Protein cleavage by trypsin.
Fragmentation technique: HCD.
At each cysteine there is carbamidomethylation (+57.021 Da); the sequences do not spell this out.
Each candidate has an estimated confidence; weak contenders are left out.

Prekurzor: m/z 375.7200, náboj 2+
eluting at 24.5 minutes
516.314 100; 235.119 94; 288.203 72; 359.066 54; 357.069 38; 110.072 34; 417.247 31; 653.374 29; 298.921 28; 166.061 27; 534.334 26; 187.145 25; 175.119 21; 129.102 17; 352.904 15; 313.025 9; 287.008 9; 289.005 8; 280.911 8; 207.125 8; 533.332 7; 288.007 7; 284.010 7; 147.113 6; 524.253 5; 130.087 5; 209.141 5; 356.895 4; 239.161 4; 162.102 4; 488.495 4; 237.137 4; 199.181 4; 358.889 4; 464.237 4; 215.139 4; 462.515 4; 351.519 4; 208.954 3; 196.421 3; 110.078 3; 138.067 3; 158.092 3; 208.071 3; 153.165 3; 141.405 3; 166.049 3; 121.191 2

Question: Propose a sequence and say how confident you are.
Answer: PHVEIR
Conf.: 0.90
Other contenders: n/a

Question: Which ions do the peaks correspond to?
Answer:
516.314: y4+
235.119: b2+
288.203: y2+
110.072: H immonium
417.247: y3+
653.374: y5+
175.119: y1+
207.125: a2+
209.141: internal HV-CO
237.137: internal HV
158.092: y1-NH3+

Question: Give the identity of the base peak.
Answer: mz=516.314; ion=y4+; description=the last 4 residues (VEIR), charge 1+

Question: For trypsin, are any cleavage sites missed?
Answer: Missed sites: 0.

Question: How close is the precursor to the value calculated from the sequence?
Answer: theoretical_mz=375.7165; error=+9.3 ppm.